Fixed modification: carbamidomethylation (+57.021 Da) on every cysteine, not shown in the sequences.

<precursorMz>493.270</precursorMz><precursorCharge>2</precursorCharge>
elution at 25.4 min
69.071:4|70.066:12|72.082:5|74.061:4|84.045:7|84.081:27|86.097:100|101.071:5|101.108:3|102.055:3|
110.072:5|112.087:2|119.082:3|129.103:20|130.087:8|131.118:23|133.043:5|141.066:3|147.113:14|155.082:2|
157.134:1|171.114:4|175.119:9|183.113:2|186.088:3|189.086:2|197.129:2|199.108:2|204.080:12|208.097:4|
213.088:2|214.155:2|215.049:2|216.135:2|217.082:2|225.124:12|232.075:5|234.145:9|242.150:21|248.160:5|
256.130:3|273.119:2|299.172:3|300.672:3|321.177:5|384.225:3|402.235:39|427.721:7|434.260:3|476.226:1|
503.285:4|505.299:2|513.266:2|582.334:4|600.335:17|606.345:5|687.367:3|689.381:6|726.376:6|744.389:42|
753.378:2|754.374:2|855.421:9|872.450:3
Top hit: IQGSPTPASK [almost certain]
Modified residues: none
Molecular formula: C42H72N12O15
Share of listed intensity explained: 74%
Cleavages seen: 8 of 9
Order not fixed by the main ion series: P7-A8
Fragment assignments: 70.07 (immonium P) | 74.06 (immonium T) | 84.05 (immonium Q-NH3) | 84.08 (immonium K-NH3) | 86.10 (immonium L/I) | 101.07 (immonium Q) | 101.11 (immonium K) | 129.10 (y1-H2O) | 130.09 (y1-NH3) | 147.11 (y1) | 171.11 (internal PT-CO) | 186.09 (internal QG) | 199.11 (internal PT) | 214.16 (a2) | 216.14 (y2-H2O) | 225.12 (b2-NH3) | 234.15 (y2) | 242.15 (b2) | 256.13 (internal PAS) | 273.12 (internal QGS) | 299.17 (b3) | 300.67 (y6²⁺) | 384.23 (y4-H2O) | 402.24 (y4) | 427.72 (y9-H2O²⁺) | 503.29 (y5) | 600.34 (y6) | 687.37 (y7) | 726.38 (y8-H2O) | 744.39 (y8) | 855.42 (y9-NH3) | 872.45 (y9)

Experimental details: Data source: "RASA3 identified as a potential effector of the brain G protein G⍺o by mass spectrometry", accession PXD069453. Organism of origin: Mus musculus. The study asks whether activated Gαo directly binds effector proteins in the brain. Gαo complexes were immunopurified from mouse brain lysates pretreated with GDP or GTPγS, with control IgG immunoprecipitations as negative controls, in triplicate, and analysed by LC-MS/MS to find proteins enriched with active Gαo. Whole brain lysate pretreated with GDP or GTPγS; anti-Gαo or control IgG crosslinked-bead IP; short SDS-PAGE gel plug, in-gel trypsin digestion; nanoACQUITY UPLC C18, Q Exactive Plus DDA HCD. Recorded for this sample: material: whole brain lysate immunoprecipitate; treatment: anti-Gαo IP, GTPγS; dose: 100 µM nucleotide; extract: gel plug in-gel tryptic digest. The proteins were cleaved with trypsin. MS/MS acquired on Q Exactive Plus.